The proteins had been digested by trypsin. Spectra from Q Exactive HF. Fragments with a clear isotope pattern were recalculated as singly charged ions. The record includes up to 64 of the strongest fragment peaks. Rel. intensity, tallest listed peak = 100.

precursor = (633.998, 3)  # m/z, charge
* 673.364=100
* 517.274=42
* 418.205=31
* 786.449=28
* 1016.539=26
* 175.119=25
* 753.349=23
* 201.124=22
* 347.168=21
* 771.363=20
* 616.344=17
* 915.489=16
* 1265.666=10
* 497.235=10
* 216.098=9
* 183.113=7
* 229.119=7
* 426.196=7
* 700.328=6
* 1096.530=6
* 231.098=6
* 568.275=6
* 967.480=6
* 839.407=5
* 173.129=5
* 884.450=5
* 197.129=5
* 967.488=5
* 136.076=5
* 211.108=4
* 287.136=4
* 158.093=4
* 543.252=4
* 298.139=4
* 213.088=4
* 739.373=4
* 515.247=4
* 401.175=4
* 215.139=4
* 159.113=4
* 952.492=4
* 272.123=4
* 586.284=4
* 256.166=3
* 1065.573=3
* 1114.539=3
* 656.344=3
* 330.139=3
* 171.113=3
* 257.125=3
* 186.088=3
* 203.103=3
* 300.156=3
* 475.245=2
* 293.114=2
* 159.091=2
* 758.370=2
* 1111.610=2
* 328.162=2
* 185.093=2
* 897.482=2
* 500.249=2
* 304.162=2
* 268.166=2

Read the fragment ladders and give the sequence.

With m/z 633.998 and charge 3+, the precursor has a neutral mass of 1898.972 Da.

Reading the y ions from the C-terminus, with water plus a proton (19.018) as the start:
y1 175.119: +156.101 = R
y3 347.168: +172.049 = tentatively D + G, order unknown
y4 418.205: +71.037 = A
y5 517.274: +99.069 = V
y6 616.344: +99.070 = V
y7 673.364: +57.020 = G
y8 786.449: +113.085 = L/I
y9 915.489: +129.040 = E
y10 1016.539: +101.050 = T
What remains between the final y ion and the whole peptide (MH+)? 883.44 = a gap that this step does not resolve

b series | from N-terminus | start H+ (1.007):
b2 229.119: +228.112 = tentatively D + L/I, or E + V, or M + P, order unknown
b(n) 515.247: +286.128 = a gap that this step does not resolve
b(n) 586.284: +71.037 = A
b(n) 700.328: +114.044 = N
b(n) 771.363: +71.035 = A
b(n) 884.450: +113.087 = L/I
b(n) 1114.539: +230.089 = tentatively E + T, or M + V, order unknown

These singly charged ions give only part of the sequence: [gap 228.112][gap 286.128]ANALTELGVVA[gap 172.049]R. Any L could be I.

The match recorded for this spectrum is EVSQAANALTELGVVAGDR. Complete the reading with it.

228.112 = EV (calculated 228.111)
286.128 = SQA (calculated 286.128)
172.049 = GD (calculated 172.048)
Whole peptide: calculated 1898.970 Da, measured 1898.972.

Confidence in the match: near certain
Labelled peaks: y1-NH3 = 158.093, int. LG = 171.113, y1 = 175.119, int. AN = 186.088, int. LT-H2O = 197.129, a2 = 201.124, int. TE-CO = 203.103, b2-H2O = 211.108, int. TE-H2O = 213.088, int. LT = 215.139, int. SQ = 216.098, b2 = 229.119, int. TE = 231.098, int. GVV = 256.166, int. AAN = 257.125, int. SQA = 287.136, b3-H2O = 298.139, int. ELG = 300.156, int. AANA = 328.162, y3-NH3 = 330.139, y3 = 347.168, y4-NH3 = 401.175, y4 = 418.205, b4-H2O = 426.196, b5-H2O = 497.235, y5-NH3 = 500.249, b5 = 515.247, y5 = 517.274, b6-H2O = 568.275, b6 = 586.284, y6 = 616.344, y7 = 673.364, b7 = 700.328, b8-H2O = 753.349, b8 = 771.363, y8 = 786.449, b9 = 884.450, y9-H2O = 897.482, y9 = 915.489, b10-H2O = 967.488, y10 = 1016.539, b11-H2O = 1096.530, y11-H2O = 1111.610, b11 = 1114.539